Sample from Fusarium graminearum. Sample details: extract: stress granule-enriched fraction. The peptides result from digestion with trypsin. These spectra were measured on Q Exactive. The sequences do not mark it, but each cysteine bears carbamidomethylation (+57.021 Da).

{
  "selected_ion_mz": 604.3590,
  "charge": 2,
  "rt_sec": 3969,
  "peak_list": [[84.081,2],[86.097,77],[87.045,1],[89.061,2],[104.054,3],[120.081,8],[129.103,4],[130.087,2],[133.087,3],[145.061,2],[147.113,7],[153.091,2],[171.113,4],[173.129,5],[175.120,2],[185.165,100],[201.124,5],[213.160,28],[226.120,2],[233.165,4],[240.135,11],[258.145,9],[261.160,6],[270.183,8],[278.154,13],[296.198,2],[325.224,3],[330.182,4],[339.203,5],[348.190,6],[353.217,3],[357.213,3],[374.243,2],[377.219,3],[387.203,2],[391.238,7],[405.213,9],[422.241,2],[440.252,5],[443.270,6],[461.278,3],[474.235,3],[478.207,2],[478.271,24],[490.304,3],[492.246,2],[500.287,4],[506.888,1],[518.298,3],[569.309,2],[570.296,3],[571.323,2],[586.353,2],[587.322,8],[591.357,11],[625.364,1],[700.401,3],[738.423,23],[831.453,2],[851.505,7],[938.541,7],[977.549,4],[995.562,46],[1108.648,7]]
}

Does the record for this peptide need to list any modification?
No.

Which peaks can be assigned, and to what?
147.113 y1 +K, 278.154 y2 +M, 391.238 y3 +L, 478.271 y4 +S, 591.357 y5 +I, 738.423 y6 +F, 851.505 y7 +I, 938.541 y8 +S, 995.562 y9 +G, 1108.648 y10 +L, 213.160 b2 +VL, 270.183 b3 +G, 357.213 b4 +S, 129.103 y1-H2O, 130.087 y1-NH3, 977.549 y9-H2O, 339.203 b4-H2O, 185.165 a2, 145.061 int. GS, 171.113 int. LG, 173.129 int. SI-CO, 201.124 int. SI, 233.165 int. IF-CO, 240.135 int. LGS-H2O, 258.145 int. LGS, 261.160 int. IF, 330.182 int. SIF-H2O, 348.190 int. SIF, 374.243 int. IFI, 405.213 int. GSIF, 461.278 int. SIFI, 84.081 K-NH3 immonium, 86.097 L/I immonium, 104.054 M immonium, 120.081 F immonium

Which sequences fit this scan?
VLGSIFISLMK (99%)

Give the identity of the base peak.
The peak at m/z 185.165 is assigned to a2, which represents the first 2 residues (VL), charge 1+, minus CO.

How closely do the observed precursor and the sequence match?
Expected m/z 604.3596; deviation -1.0 ppm.

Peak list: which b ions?
b2, b3 and b4.

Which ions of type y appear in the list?
y1, y2, y3, y4, y5, y6, y7, y8, y9 and y10.